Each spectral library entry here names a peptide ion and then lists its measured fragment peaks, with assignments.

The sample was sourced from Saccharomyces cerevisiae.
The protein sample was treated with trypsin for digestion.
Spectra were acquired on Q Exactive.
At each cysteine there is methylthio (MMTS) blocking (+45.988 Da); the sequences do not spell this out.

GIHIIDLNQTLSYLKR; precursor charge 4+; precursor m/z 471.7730
130.0856 | 14
133.0853 | 27
136.0747 | 27 imm(Y)
143.1177 | 18 a2
147.1121 | 17
159.1122 | 18
167.0191 | 19
175.1188 | 51 y1
187.1433 | 56
188.1028 | 18
201.1226 | 26 internal LS
209.0778 | 20
225.1468 | 14
229.1175 | 14 internal ID
244.0914 | 16
308.1701 | 68 b3
313.0496 | 14
341.1068 | 15
416.2981 | 14 y3
421.2531 | 50 b4
468.2919 | 14
579.3559 | 26 y4
649.3636 | 57 b6
666.3934 | 100 y5
753.4586 | 19
779.4746 | 27 y6
Reliability: secure, 99%

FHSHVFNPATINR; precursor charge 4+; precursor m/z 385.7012
110.0715 | 10 imm(H)
120.0809 | 95 imm(F)
129.1022 | 34
130.0864 | 7
136.0756 | 34
147.1126 | 14
152.0707 | 15
158.0923 | 6 y1-NH3
169.1335 | 13
175.1188 | 80 y1
183.0140 | 17
183.1125 | 13
183.1491 | 7
185.0094 | 11
187.1445 | 8
197.1278 | 7
198.9913 | 17
200.9869 | 28
201.1233 | 9
207.1125 | 15
214.6341 | 39
223.1072 | 15
232.1396 | 10
244.1653 | 25
249.1594 | 14
251.1025 | 7
261.1558 | 20
262.1180 | 7
272.1355 | 8 y2-NH3
283.1738 | 12
285.1324 | 8 b2
289.1603 | 12 y2
290.1446 | 20
331.2079 | 16
349.2341 | 10
357.2498 | 10
364.1870 | 6
367.2434 | 9
368.2311 | 7
389.2154 | 24
402.2446 | 11 y3
408.2257 | 9
421.2072 | 6
424.2198 | 8
428.2610 | 100
435.2057 | 27 b7²⁺
476.2250 | 17
502.2995 | 16
503.2935 | 46 y4
509.2216 | 9 b4
521.3091 | 18
526.3345 | 7
537.3009 | 13
541.3718 | 7
556.3218 | 6 y5-H2O
560.2746 | 6
589.3084 | 6
608.2900 | 12 b5
609.3735 | 25
622.3522 | 6
624.3334 | 12
627.3790 | 19
653.3704 | 12 y6-H2O
869.4006 | 7 b7
Reliability: secure, 99%

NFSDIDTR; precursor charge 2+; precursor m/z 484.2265
70.0656 | 21
72.0812 | 28
74.0605 | 8 imm(T)
84.0447 | 11
84.0811 | 29
86.0967 | 62 imm(L/I)
87.0555 | 13 a1
88.0396 | 13 imm(D)
101.0708 | 5
102.0548 | 8
110.0711 | 17
112.0866 | 3 imm(R-NH3)
115.0863 | 3
120.0806 | 91 imm(F)
129.0648 | 5
129.1020 | 34
130.0859 | 13
131.0811 | 70
136.0753 | 17
143.1170 | 5
147.1123 | 27
157.0596 | 4
159.0759 | 30
173.1279 | 31
175.1187 | 16 y1
187.1061 | 2
191.1164 | 7
197.1270 | 10
197.1462 | 4
201.1232 | 8
214.1530 | 4
217.0959 | 6
220.9717 | 2
234.1240 | 14 a2
235.1057 | 4
237.0358 | 2
248.1588 | 4
250.1165 | 6
260.1951 | 6
263.1012 | 6
276.1660 | 19 y2
287.0969 | 4
292.1991 | 5
328.1931 | 100
353.1910 | 2
371.2030 | 15
375.2276 | 7
402.1210 | 4
423.2346 | 3
431.2594 | 11
433.7379 | 5
475.2584 | 4
475.7483 | 5
504.2718 | 2 y4
546.2862 | 21
552.2751 | 10
618.3448 | 2
619.3024 | 5 y5
661.3116 | 36
690.3699 | 5
703.3672 | 2
706.3331 | 9 y6
726.3705 | 2
808.3814 | 22
Reliability: secure, 99%

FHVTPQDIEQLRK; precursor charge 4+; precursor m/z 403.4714
115.0864 | 10
120.0806 | 100 imm(F)
123.0799 | 10
129.0177 | 10
129.1020 | 46 y1-H2O
130.0854 | 34 y1-NH3
136.0752 | 48
139.0746 | 7
141.1015 | 6
143.1181 | 7
147.1124 | 43 y1
157.0125 | 10
165.0909 | 7
169.0854 | 76
175.1183 | 28
183.1008 | 12
185.0798 | 38
199.1796 | 82
201.1227 | 94 internal VT
204.1338 | 25
215.1392 | 7
225.1116 | 12
226.1546 | 7
227.1269 | 6
227.1751 | 10
229.1162 | 6 internal DI
235.1073 | 6
243.1299 | 7 b4²⁺
244.1653 | 11
249.1590 | 9
257.1386 | 9 a2
262.1387 | 7
268.1071 | 7
277.1537 | 7
285.1332 | 100 b2
288.2022 | 21
303.2059 | 33
323.1846 | 8
328.1960 | 20 y5-H2O²⁺
337.2004 | 8 y5²⁺
341.1461 | 7 internal PQD
351.1771 | 9
366.1774 | 23
384.2007 | 54 b3
393.7435 | 7 y6²⁺
416.2916 | 28 y3
441.2231 | 9
451.2576 | 21 y7²⁺
451.7586 | 21 y7²⁺ iso1
467.2386 | 24 b4-H2O
485.2506 | 56 b4
506.2612 | 29
506.7733 | 41 y8-NH3²⁺
544.3538 | 51 y4
545.3649 | 6
546.2949 | 22
579.3492 | 63
655.3845 | 7 y5-H2O
656.3724 | 10 y5-NH3
673.3972 | 84 y5
692.4280 | 12
706.3738 | 26
721.1916 | 8
883.3162 | 8
Reliability: secure, 99%